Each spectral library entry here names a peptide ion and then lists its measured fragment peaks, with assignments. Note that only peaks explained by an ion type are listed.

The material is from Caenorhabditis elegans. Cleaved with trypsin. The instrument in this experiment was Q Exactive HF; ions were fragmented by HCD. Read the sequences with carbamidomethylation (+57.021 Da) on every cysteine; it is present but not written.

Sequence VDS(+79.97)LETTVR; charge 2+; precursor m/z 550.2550
84.04/32% Imm-E-18
86.10/90% Imm-L/I
88.04/21% Imm-D
102.06/79% Imm-E
175.12/33% y1
187.11/31% a2
215.10/33% b2
284.13/33% b3-98
476.28/100% y4
605.33/98% y5
718.40/30% y6
902.45/98% y8-98
Confidence: confident